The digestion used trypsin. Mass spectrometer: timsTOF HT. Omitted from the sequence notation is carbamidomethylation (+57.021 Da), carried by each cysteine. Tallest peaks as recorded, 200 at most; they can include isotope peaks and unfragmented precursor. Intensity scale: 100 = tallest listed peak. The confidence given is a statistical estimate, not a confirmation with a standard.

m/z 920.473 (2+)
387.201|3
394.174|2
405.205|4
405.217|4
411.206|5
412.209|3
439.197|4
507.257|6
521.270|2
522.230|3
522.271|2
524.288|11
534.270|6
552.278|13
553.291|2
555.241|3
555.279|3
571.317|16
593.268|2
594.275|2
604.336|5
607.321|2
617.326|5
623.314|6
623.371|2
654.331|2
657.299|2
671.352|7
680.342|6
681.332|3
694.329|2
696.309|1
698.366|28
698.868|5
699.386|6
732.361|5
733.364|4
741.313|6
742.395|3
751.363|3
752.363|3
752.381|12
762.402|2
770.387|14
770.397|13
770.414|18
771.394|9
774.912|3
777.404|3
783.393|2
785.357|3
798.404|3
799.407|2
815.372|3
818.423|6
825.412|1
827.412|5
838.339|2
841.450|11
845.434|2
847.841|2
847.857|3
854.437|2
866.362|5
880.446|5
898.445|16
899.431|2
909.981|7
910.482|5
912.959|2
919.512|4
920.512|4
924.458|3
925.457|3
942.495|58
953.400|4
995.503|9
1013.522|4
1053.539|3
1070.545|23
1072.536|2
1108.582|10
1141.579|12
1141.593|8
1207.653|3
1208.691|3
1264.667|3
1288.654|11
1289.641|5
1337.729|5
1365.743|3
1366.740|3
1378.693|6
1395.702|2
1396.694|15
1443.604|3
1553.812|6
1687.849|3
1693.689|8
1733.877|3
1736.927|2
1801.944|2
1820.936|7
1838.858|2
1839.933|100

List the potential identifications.
FGSFLFAGAPLDNDQIK
Est. probability: 99%
Other possibilities: none

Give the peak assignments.
* 617.326 = y5
* 732.361 = y6
* 845.434 = y7
* 942.495 = y8
* 1013.522 = y9
* 507.257 = y9^2+
* 1070.545 = y10
* 1141.579 = y11
* 1288.654 = y12
* 774.912 = y14^2+
* 818.423 = y15^2+
* 439.197 = b4
* 552.278 = b5
* 770.387 = b7
* 827.412 = b8
* 898.445 = b9
* 995.503 = b10
* 1108.582 = b11
* 1053.539 = y10-NH3
* 534.270 = b5-H2O
* 681.332 = b6-H2O
* 752.381 = b7-H2O
* 880.446 = b9-H2O
* 411.206 = a4
* 524.288 = a5
* 742.395 = a7
* 1839.933 = parent
* 555.241 = internal PLDND
* 733.364 = y6 M+1
* 771.394 = b7 M+1

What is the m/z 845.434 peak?
Assignment for m/z 845.434: y7, i.e. the last 7 residues (LDNDQIK), charge 1+.